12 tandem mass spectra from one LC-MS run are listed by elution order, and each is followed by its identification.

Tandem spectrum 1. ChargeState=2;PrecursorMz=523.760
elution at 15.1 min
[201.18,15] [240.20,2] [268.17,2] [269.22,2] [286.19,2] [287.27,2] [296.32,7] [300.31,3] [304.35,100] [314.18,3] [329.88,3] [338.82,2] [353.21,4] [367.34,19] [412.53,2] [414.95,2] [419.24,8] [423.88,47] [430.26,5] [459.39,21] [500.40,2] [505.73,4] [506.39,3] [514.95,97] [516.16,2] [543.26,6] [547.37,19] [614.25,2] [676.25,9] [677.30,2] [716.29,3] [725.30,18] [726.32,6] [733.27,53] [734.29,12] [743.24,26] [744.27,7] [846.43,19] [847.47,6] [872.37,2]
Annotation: [(201.18, "b2"), (287.27, "y2-NH3"), (296.32, "b3-H2O"), (304.35, "y2"), (314.18, "b3"), (353.21, "b4-H2O"), (367.34, "y6(2+)"), (419.24, "y3"), (423.88, "y7(2+)"), (459.39, "y8(2+)"), (500.40, "b5"), (514.95, "precursor-H2O(2+)"), (547.37, "y4"), (676.25, "y5"), (677.30, "y5 iso1"), (716.29, "y6-NH3"), (725.30, "b7-H2O"), (733.27, "y6"), (734.29, "y6 iso1"), (743.24, "b7"), (744.27, "b7 iso1"), (846.43, "y7"), (847.47, "y7 iso1"), (872.37, "b8")]
Suggested sequence: EALGEKDER
Match probability: 0.99
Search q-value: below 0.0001 | Organism: Bacillus subtilis | Residues the ladder does not order: none

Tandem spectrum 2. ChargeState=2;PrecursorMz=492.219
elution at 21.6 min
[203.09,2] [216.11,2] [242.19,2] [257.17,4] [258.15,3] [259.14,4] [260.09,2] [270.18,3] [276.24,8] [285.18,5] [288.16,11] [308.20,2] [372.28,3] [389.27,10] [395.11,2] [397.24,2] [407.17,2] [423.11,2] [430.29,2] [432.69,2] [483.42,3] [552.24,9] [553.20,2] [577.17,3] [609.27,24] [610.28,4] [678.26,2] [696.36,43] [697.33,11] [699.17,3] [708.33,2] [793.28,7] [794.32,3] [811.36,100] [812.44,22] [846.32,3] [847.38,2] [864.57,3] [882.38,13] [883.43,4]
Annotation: [(257.17, "a2"), (259.14, "y2-NH3"), (276.24, "y2"), (285.18, "b2"), (389.27, "y3-H2O"), (407.17, "y3"), (430.29, "b3-H2O"), (577.17, "b4"), (699.17, "y5"), (708.33, "b5"), (846.32, "y6"), (847.38, "y6 iso1")]
Suggested sequence: HFYEMEK
Match probability: 0.90
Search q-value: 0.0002 | Organism: Bacillus subtilis | Residues the ladder does not order: Y3-E4, E6-K7

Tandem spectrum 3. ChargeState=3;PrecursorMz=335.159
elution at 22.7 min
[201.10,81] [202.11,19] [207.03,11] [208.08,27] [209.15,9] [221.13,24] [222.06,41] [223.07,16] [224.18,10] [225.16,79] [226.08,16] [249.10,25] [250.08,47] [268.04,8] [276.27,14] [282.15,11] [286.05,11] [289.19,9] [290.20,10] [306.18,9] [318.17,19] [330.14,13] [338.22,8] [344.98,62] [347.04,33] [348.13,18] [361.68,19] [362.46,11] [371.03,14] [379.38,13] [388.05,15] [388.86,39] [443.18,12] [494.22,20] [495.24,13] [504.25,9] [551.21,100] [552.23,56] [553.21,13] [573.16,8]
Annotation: [(201.10, "a2"), (276.27, "y5(2+)"), (290.20, "y2"), (344.98, "y6(2+)"), (347.04, "y3"), (388.05, "y7(2+)"), (494.22, "y4"), (551.21, "y5")]
Suggested sequence: DLSHGFGDR
Match probability: 0.99
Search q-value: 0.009 | Organism: Bacillus subtilis | Residues the ladder does not order: D1-L2, D8-R9

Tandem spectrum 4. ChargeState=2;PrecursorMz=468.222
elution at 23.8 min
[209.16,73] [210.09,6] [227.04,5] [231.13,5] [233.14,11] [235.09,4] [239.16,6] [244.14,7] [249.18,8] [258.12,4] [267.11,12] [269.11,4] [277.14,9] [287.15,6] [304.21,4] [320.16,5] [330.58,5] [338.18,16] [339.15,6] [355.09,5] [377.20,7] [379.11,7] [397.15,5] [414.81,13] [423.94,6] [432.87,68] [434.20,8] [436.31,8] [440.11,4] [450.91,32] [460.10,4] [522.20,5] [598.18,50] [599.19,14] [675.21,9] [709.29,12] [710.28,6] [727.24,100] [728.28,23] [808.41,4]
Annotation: [(209.16, "b2"), (287.15, "y2-NH3"), (304.21, "y2"), (320.16, "b3-H2O"), (338.18, "b3"), (432.87, "y6(2+)"), (434.20, "y3-NH3"), (450.91, "y3"), (598.18, "y4"), (599.19, "y4 iso1"), (709.29, "y5-H2O"), (727.24, "y5"), (728.28, "y5 iso1")]
Suggested sequence: AHEFFER
Match probability: 0.99
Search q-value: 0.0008 | Organism: Bacillus subtilis | Residues the ladder does not order: E6-R7

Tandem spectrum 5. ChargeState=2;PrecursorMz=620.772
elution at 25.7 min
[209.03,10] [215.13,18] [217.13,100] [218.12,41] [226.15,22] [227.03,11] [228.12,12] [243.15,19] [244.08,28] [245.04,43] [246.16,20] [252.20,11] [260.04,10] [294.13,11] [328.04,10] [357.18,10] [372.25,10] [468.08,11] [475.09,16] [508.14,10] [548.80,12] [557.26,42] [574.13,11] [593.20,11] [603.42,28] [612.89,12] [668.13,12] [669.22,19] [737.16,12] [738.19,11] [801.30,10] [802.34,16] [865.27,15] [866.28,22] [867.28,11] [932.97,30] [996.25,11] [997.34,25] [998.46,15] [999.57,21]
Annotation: [(217.13, "a2"), (245.04, "b2"), (737.16, "y7"), (865.27, "y9"), (996.25, "y10")]
Suggested sequence: MLMGAGDEM(+15.99)AAK
Match probability: 0.90
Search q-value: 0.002 | Organism: Bacillus subtilis | Residues the ladder does not order: M1-L2, G4-A5, G6-K12

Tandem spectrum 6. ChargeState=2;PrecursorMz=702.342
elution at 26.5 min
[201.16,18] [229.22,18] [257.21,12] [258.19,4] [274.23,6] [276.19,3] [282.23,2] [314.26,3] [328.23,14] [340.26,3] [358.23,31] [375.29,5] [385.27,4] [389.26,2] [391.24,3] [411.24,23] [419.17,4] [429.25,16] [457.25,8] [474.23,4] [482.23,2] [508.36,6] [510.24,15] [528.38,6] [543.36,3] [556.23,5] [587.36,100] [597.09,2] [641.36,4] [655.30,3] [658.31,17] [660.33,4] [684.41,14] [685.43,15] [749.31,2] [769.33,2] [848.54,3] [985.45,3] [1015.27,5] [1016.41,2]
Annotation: [(276.19, "y2"), (282.23, "b3"), (328.23, "b6(2+)"), (375.29, "y6(2+)"), (389.26, "y3"), (391.24, "a4"), (419.17, "b4"), (528.38, "a5"), (556.23, "b5"), (655.30, "b6"), (749.31, "y6"), (769.33, "b7"), (848.54, "y7"), (985.45, "y8"), (1015.27, "b9"), (1016.41, "b9 iso1")]
Suggested sequence: (-17.03)-QAVHHVNMDIEK
Match probability: 0.90
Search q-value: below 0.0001 | Organism: Bacillus subtilis | Residues the ladder does not order: Q1-V3, M8-D9, E11-K12

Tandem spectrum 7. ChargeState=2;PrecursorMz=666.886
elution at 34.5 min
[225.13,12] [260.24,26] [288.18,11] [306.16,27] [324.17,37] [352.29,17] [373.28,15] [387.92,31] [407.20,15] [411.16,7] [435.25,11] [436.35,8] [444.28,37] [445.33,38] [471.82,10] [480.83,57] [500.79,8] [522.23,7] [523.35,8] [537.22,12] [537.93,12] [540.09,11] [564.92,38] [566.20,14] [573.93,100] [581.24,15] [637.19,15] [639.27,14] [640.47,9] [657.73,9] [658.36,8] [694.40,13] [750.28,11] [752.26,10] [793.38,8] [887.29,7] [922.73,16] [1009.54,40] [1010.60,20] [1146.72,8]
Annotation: [(260.24, "y2"), (306.16, "b3-H2O"), (324.17, "b3"), (373.28, "y3"), (411.16, "b4"), (444.28, "y4"), (445.33, "b8(2+)"), (480.83, "b9(2+)"), (522.23, "b5-H2O"), (537.22, "b10(2+)"), (540.09, "b5"), (564.92, "y10-H2O(2+)"), (573.93, "y10(2+)"), (581.24, "y5"), (639.27, "b6"), (657.73, "precursor-H2O(2+)"), (694.40, "y6"), (752.26, "b7"), (793.38, "y7"), (922.73, "y8"), (1009.54, "y9"), (1010.60, "y9 iso1"), (1146.72, "y10")]
Suggested sequence: SVHSEVLHALLK
Match probability: 0.99
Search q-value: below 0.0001 | Organism: Bacillus subtilis | Residues the ladder does not order: S1-V2, L11-K12

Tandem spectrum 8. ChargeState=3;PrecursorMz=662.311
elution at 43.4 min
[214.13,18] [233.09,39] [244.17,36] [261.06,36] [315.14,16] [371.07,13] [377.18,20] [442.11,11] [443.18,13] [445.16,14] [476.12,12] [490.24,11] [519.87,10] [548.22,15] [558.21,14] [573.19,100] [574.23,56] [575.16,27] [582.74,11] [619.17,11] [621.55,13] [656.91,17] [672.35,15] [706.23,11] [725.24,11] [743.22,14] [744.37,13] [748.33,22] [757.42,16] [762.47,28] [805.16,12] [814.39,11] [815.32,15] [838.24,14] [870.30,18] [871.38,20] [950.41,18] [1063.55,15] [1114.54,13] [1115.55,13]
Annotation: [(377.18, "b3"), (490.24, "b4"), (548.22, "y4 or b9(2+)"), (582.74, "y14(3+)"), (619.17, "b5 or y10(2+)"), (748.33, "b6 or y12(2+)"), (762.47, "y6"), (805.16, "y13(2+)")]
Suggested sequence: (-17.03)-QQHIEEMESKVDEMIR
Match probability: 0.90
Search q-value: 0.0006 | Organism: Bacillus subtilis | Residues the ladder does not order: Q1-Q2, E5-K10, V11-R16

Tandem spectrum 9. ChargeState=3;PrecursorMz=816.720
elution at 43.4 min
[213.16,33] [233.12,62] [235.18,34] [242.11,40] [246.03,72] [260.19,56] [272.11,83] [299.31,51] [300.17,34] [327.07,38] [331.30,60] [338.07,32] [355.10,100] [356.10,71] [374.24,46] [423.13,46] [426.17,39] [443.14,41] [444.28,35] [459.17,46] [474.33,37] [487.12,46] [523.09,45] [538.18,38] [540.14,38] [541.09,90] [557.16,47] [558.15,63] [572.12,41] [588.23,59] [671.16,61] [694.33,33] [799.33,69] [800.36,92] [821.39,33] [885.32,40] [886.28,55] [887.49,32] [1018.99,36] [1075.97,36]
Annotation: [(260.19, "y2"), (327.07, "a3"), (355.10, "b3"), (423.13, "y3"), (538.18, "y4"), (821.39, "y7 or y14(2+)")]
Suggested sequence: GHC(+57.02)PHMSHPDETIQLIGDYLK
Match probability: 0.90
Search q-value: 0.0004 | Organism: Bacillus subtilis | Residues the ladder does not order: G1-C3, P4-G17, L20-K21

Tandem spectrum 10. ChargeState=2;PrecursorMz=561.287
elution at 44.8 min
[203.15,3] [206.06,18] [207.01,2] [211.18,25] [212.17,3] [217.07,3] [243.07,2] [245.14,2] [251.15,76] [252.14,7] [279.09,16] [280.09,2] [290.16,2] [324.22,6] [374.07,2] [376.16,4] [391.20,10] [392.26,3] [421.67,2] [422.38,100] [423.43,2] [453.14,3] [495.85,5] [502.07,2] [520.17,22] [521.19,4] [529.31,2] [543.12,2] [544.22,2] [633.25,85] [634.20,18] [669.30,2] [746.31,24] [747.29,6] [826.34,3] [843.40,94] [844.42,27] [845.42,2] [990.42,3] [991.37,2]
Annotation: [(251.15, "a2"), (279.09, "b2"), (290.16, "y2"), (374.07, "y3-NH3"), (376.16, "b3"), (391.20, "y3"), (392.26, "y3 iso1"), (422.38, "y7(2+)"), (495.85, "y8(2+)"), (502.07, "y4-H2O"), (520.17, "y4"), (521.19, "y4 iso1"), (633.25, "y5"), (634.20, "y5 iso1"), (746.31, "y6"), (747.29, "y6 iso1"), (826.34, "y7-NH3"), (843.40, "y7"), (844.42, "y7 iso1"), (990.42, "y8"), (991.37, "y8 iso1")]
Suggested sequence: MFPILETDR
Match probability: 0.99
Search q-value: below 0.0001 | Organism: Bacillus subtilis | Residues the ladder does not order: D8-R9

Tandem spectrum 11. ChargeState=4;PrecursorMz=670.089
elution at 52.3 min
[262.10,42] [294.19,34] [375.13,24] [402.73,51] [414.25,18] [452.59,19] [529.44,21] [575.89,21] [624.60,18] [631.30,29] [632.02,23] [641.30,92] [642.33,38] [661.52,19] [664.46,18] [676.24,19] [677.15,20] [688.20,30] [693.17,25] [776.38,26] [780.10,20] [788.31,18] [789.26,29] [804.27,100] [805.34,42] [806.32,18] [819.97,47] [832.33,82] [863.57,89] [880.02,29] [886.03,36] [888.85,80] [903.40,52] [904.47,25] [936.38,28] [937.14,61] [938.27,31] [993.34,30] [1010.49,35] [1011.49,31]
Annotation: [(262.10, "b2"), (375.13, "b3"), (414.25, "b4-H2O"), (575.89, "y17(3+)"), (664.46, "b12(2+)"), (676.24, "y13(2+) or b6-NH3"), (677.15, "y7"), (693.17, "b6"), (788.31, "b7-H2O"), (789.26, "b7-NH3"), (936.38, "y18(2+) or b8-NH3"), (993.34, "y19(2+)"), (1010.49, "y10")]
Suggested sequence: TC(+57.02)LGNFLFSGDDVLKPVHSLSGGEK
Match probability: 0.90
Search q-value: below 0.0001 | Organism: Bacillus subtilis | Residues the ladder does not order: T1-C2, G4-F6, L7-F8, S9-D12, V13-K15, P16-H18, S19-K25

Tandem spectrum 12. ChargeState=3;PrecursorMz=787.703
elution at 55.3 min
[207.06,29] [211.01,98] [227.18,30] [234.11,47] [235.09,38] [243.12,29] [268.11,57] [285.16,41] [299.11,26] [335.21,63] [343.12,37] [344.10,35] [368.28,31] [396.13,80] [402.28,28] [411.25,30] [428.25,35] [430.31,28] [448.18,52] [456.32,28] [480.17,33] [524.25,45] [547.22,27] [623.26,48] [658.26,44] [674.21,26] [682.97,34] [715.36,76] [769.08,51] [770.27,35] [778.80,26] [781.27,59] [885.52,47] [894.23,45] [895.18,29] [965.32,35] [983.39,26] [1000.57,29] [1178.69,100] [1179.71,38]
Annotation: [(402.28, "y3"), (547.22, "y4-H2O"), (769.08, "b6"), (781.27, "y6"), (894.23, "y7"), (895.18, "y7 iso1"), (983.39, "b8")]
Suggested sequence: DPYDDYLTINQELSEYNLR
Match probability: 0.90
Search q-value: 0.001 | Organism: Bacillus subtilis | Residues the ladder does not order: D1-Y6, L7-T8, I9-E12, S14-Y16, N17-R19

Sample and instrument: Sample origin: Bacillus subtilis subsp. subtilis NCIB 3610 = ATCC 6051 = DSM 10. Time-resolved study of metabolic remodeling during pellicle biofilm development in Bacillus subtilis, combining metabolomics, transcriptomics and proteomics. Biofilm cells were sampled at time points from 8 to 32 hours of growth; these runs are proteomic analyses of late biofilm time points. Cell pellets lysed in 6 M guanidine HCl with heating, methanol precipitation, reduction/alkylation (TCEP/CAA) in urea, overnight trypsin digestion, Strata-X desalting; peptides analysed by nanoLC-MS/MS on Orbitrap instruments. Sample conditions: strain: NCIB 3610; material: pellicle biofilm cells; time: 32 h. Proteins were proteolysed with trypsin. Dissociation method: HCD. Fragment m/z values are accurate only to about 0.5.